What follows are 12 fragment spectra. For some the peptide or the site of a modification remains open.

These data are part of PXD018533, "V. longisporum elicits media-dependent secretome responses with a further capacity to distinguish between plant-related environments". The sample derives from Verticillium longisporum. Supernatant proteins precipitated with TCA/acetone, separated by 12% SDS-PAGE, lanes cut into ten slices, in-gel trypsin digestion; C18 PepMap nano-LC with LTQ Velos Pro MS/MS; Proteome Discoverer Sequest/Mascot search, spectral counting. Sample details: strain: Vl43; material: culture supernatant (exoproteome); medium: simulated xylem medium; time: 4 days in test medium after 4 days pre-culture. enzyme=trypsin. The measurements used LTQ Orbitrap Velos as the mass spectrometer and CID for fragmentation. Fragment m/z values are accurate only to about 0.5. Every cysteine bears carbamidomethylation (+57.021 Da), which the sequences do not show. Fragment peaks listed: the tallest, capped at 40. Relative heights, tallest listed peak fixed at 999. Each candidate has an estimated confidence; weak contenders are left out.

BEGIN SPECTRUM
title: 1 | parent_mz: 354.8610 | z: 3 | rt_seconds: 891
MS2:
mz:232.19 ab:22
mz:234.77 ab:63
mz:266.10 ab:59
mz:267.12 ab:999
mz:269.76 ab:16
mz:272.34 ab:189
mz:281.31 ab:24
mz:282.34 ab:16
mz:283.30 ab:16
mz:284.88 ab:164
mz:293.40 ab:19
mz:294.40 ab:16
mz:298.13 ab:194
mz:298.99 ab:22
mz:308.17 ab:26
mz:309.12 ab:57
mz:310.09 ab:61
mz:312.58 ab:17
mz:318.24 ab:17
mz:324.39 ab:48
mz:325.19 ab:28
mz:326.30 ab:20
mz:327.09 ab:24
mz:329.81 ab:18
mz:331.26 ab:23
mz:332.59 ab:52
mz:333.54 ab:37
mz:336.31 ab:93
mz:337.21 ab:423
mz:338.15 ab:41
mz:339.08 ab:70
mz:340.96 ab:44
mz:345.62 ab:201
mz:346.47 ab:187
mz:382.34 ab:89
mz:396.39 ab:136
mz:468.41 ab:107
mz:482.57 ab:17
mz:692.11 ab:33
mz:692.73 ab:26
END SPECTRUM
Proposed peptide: VTHAADPVPR 0.85
Share of listed intensity explained: 19%
Marked peaks: 234.77 (y4^2) | 272.34 (y2) | 298.13 (b6^2) | 396.39 (b8^2) | 468.41 (y4)

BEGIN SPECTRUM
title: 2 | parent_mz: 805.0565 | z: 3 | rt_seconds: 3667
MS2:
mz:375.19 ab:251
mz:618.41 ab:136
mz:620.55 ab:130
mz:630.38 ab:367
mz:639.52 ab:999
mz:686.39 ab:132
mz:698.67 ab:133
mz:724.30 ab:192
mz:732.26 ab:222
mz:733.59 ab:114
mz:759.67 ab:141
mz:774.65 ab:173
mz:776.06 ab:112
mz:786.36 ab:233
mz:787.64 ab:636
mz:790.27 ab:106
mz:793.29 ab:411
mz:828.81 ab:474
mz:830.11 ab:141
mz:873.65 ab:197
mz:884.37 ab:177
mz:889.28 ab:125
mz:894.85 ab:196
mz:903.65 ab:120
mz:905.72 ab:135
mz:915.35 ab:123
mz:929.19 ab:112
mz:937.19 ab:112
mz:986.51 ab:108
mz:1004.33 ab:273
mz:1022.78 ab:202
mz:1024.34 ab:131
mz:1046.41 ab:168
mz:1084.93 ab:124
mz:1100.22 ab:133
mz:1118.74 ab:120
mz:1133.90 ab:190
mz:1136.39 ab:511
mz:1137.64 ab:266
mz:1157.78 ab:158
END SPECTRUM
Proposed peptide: SDYGPFLDAGIPSGGLFTGADEVK 0.90
Share of listed intensity explained: 34%
Marked peaks: 375.19 (y3) | 618.41 (y6) | 630.38 (y13-H2O^2) | 639.52 (y13^2) | 724.30 (y15^2) | 774.65 (b16^2) | 1084.93 (b22^2) | 1133.90 (b23^2) | 1136.39 (b11)

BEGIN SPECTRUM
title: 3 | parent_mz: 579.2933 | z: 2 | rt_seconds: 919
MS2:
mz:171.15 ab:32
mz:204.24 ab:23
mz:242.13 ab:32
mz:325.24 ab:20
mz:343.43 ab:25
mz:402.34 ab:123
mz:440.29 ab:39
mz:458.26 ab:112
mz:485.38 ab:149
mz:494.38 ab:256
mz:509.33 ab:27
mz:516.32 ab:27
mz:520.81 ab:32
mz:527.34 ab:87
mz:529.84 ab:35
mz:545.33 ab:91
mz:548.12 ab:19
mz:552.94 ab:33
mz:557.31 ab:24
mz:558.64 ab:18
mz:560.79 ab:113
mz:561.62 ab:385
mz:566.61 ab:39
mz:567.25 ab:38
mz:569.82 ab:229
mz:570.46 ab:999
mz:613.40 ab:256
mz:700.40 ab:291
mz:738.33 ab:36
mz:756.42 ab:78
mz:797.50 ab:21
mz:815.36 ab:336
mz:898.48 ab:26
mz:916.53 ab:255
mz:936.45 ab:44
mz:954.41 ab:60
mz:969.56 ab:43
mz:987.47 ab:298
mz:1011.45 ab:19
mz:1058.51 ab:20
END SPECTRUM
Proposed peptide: VAATDSPNPTGK 0.99
Share of listed intensity explained: 81%
Marked peaks: 171.15 (b2) | 204.24 (y2) | 242.13 (b3) | 325.24 (b4-H2O) | 343.43 (b4) | 402.34 (y4) | 440.29 (b5-H2O) | 458.26 (b5) | 485.38 (y10-H2O^2) | 494.38 (y10^2) | 516.32 (y5) | 520.81 (y11-H2O^2) | 527.34 (b6-H2O) | 529.84 (y11^2) | 545.33 (b6) | 570.46 (prec-H2O^2) | 613.40 (y6) | 700.40 (y7) | 738.33 (b8-H2O) | 756.42 (b8) | 797.50 (y8-H2O) | 815.36 (y8) | 898.48 (y9-H2O) | 916.53 (y9) | 936.45 (b10-H2O) | 954.41 (b10) | 969.56 (y10-H2O) | 987.47 (y10) | 1011.45 (b11) | 1058.51 (y11)

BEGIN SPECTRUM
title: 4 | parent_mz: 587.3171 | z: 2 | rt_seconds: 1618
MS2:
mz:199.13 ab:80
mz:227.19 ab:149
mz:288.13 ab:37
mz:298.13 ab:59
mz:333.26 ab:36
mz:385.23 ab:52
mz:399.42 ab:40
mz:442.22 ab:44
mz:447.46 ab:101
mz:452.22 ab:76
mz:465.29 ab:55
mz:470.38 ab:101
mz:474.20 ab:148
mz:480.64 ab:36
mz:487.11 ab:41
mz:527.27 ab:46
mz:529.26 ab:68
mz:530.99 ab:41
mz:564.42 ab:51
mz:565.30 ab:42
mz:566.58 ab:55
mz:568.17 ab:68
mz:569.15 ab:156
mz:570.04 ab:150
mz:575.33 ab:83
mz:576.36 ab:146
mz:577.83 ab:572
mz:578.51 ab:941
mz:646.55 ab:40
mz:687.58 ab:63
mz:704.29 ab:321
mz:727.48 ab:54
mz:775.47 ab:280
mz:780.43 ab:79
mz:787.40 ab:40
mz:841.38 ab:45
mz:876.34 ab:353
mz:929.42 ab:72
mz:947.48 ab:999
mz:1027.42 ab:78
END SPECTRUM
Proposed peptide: ILATAQENWK 0.99
Share of listed intensity explained: 71%
Marked peaks: 199.13 (a2) | 227.19 (b2) | 298.13 (b3) | 333.26 (y2) | 399.42 (b4) | 442.22 (a5) | 447.46 (y3) | 452.22 (b5-H2O) | 470.38 (b5) | 474.20 (y8^2) | 530.99 (y9^2) | 576.36 (y4) | 578.51 (prec-H2O^2) | 704.29 (y5) | 727.48 (b7) | 775.47 (y6) | 841.38 (b8) | 876.34 (y7) | 929.42 (y8-H2O) | 947.48 (y8) | 1027.42 (b9)

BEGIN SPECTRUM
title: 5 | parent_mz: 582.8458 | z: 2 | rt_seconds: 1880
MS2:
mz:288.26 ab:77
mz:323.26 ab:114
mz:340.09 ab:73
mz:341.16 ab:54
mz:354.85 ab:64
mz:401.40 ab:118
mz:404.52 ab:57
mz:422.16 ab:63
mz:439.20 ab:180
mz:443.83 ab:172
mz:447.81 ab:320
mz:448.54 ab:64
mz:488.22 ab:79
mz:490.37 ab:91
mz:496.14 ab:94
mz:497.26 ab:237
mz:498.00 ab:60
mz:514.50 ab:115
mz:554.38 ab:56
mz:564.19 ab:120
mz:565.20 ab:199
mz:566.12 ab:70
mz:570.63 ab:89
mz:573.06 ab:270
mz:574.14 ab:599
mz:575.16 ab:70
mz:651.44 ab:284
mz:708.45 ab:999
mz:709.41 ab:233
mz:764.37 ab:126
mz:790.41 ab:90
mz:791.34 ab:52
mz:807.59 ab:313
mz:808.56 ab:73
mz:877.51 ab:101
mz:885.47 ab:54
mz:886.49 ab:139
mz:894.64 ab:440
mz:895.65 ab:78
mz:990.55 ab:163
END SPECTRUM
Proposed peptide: GNVSVGHLIIR 0.99
Share of listed intensity explained: 65%
Marked peaks: 288.26 (y2) | 340.09 (b4-H2O) | 354.85 (y6^2) | 401.40 (y3) | 404.52 (y7^2) | 447.81 (y8^2) | 514.50 (y4) | 554.38 (y10^2) | 574.14 (prec-H2O^2) | 651.44 (y5 or b7) | 708.45 (y6) | 709.41 (y6+i) | 764.37 (b8) | 807.59 (y7) | 808.56 (y7+i) | 877.51 (b9) | 894.64 (y8) | 895.65 (y8+i) | 990.55 (b10)

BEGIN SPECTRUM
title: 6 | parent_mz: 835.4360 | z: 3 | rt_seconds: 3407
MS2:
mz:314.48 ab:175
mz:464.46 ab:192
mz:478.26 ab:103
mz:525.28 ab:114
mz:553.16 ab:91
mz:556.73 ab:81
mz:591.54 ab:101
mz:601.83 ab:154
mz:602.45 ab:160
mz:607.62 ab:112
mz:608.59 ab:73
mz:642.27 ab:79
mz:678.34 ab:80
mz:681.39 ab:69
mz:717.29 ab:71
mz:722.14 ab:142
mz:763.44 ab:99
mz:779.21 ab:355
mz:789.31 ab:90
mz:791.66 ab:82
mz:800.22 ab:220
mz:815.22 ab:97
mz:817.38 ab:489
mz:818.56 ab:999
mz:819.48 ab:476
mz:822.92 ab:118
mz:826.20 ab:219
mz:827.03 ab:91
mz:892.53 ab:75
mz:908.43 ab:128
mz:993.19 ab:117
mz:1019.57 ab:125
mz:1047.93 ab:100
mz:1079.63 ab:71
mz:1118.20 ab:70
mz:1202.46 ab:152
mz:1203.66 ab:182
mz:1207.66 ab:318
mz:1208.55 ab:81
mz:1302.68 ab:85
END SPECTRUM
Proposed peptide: TCDSITLNNIAVPAGTTLDLSSLK 0.90
Share of listed intensity explained: 20%
Marked peaks: 464.46 (b4) | 601.83 (y12^2) | 678.34 (b6) | 763.44 (a7) | 791.66 (y16-H2O^2 or b7) | 815.22 (b16^2) | 1019.57 (b9) | 1079.63 (b21^2) | 1202.46 (y23^2) | 1203.66 (b11) | 1302.68 (b12)

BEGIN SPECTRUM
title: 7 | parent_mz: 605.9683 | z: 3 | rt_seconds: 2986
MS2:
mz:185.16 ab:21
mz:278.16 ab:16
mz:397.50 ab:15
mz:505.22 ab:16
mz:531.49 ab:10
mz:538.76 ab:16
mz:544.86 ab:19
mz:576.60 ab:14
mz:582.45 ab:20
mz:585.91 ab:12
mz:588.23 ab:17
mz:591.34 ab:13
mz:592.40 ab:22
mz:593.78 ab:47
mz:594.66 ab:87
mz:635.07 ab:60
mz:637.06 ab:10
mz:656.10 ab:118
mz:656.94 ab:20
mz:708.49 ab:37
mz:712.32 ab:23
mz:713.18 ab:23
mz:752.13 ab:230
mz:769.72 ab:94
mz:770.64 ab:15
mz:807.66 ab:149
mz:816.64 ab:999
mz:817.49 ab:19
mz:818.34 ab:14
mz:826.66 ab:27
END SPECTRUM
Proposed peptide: ALESFSQLFYSHTTGK 0.90
Share of listed intensity explained: 62%
Marked peaks: 185.16 (b2) | 593.78 (b10^2) | 708.49 (y12^2) | 752.13 (y13^2) | 816.64 (y14^2) | 826.66 (b15-H2O^2)

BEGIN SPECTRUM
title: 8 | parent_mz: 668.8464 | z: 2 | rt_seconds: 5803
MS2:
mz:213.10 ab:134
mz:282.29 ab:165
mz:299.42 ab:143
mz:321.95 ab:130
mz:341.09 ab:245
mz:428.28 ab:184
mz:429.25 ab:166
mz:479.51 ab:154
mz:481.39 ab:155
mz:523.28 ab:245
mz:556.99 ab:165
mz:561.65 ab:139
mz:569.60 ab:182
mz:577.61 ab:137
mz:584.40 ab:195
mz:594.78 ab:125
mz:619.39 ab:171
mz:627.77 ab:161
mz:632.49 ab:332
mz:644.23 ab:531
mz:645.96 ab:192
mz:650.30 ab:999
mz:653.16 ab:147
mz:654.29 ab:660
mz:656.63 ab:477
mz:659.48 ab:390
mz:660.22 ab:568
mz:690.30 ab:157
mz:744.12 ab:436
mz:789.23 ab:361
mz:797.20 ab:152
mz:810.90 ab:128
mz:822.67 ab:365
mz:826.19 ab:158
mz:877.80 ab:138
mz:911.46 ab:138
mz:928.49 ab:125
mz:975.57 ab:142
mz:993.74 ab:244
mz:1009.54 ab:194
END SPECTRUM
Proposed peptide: AVGVTSADLNSFR 0.90
Share of listed intensity explained: 18%
Marked peaks: 428.28 (b5) | 523.28 (y4) | 619.39 (y5-NH3) | 660.22 (prec-H2O^2) | 822.67 (y7) | 911.46 (b10-NH3) | 928.49 (b10)

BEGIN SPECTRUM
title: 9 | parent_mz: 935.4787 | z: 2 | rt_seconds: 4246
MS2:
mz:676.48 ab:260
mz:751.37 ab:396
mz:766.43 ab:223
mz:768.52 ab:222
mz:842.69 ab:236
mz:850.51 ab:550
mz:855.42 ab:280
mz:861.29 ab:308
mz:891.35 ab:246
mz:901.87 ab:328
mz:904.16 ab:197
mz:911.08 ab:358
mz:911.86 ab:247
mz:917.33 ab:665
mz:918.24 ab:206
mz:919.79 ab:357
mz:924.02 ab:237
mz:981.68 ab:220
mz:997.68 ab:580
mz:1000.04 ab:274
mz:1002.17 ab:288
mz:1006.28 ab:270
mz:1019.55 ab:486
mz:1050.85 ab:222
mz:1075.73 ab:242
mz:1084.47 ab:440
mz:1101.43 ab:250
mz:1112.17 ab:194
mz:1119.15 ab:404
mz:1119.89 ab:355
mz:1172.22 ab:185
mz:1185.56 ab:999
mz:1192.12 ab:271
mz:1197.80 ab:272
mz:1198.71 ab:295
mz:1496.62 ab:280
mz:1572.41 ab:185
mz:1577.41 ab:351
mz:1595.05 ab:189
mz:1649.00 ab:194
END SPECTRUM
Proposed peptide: ITVEEITSFVDDFVAGK 0.90
Share of listed intensity explained: 31%
Marked peaks: 751.37 (y7) | 768.52 (b7-H2O) | 850.51 (y8) | 855.42 (b8-H2O) | 997.68 (y9) | 1084.47 (y10) | 1101.43 (b10-H2O) | 1185.56 (y11) | 1496.62 (b13)

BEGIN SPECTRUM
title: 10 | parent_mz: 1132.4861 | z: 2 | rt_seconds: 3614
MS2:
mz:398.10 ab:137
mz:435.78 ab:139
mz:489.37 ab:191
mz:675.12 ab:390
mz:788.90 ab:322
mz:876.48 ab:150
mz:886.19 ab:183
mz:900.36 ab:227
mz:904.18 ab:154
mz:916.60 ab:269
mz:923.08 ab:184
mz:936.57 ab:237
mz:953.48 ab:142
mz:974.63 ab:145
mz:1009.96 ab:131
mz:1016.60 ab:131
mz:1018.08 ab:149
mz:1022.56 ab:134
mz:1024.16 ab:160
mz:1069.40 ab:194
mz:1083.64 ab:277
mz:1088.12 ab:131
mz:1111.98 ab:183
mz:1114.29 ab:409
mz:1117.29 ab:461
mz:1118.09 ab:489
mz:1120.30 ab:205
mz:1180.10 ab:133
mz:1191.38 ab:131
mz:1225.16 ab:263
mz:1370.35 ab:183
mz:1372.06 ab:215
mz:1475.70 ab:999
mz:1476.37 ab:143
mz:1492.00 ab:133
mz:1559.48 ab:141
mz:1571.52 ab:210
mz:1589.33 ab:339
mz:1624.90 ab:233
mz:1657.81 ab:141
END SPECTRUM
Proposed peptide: (pyro)-QFSSEINPEGGDFDYTEAFK 0.60
Marked peaks: 675.12 (b6) | 788.90 (b7) | 886.19 (b8) | 916.60 (y16^2) | 1117.29 (y9-H2O) | 1475.70 (y13) | 1571.52 (y14-H2O) | 1589.33 (y14)

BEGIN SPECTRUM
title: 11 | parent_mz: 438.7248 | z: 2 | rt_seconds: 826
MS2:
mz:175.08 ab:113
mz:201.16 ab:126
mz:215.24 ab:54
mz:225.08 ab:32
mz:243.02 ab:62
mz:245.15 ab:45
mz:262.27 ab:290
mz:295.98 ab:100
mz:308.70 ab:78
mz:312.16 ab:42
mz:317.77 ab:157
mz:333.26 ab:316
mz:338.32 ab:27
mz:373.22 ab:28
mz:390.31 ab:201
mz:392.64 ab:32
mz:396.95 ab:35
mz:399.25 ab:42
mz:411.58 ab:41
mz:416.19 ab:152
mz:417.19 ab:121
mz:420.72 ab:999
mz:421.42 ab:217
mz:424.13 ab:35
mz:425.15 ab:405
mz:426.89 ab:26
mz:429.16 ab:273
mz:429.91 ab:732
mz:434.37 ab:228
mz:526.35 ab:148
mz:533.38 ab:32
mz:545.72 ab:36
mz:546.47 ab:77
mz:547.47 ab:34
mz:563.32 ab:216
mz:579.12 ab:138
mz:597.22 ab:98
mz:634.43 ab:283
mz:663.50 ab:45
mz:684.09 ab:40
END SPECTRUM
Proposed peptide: EIAETASR 0.99
Share of listed intensity explained: 54%
Marked peaks: 175.08 (y1) | 215.24 (a2) | 225.08 (b2-H2O) | 243.02 (b2) | 245.15 (y2-NH3) | 262.27 (y2) | 317.77 (y6^2) | 333.26 (y3) | 416.19 (y4-H2O) | 425.15 (b4-H2O) | 429.91 (prec-H2O^2) | 434.37 (y4) | 526.35 (b5-H2O) | 563.32 (y5) | 597.22 (b6-H2O) | 634.43 (y6)

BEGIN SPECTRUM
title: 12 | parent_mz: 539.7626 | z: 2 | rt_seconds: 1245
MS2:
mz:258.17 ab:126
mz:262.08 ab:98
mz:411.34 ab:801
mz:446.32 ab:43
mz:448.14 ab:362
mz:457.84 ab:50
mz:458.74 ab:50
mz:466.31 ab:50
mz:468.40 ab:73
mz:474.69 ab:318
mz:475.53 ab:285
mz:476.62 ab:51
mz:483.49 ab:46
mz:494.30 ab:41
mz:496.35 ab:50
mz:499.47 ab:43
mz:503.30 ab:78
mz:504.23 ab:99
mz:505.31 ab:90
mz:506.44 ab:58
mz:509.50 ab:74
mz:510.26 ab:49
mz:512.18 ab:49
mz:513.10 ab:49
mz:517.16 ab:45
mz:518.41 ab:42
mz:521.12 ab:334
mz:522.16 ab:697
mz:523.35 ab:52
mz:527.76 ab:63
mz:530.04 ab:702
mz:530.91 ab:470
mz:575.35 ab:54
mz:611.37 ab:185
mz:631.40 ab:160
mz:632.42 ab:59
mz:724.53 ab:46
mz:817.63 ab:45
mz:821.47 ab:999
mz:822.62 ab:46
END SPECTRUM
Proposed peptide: AGEPLYGESR 0.99
Share of listed intensity explained: 43%
Marked peaks: 258.17 (b3) | 262.08 (y2) | 411.34 (y7^2) | 448.14 (y4) | 468.40 (b5) | 504.23 (y9^2) | 611.37 (y5) | 631.40 (b6) | 632.42 (b6+i) | 724.53 (y6) | 821.47 (y7) | 822.62 (y7+i)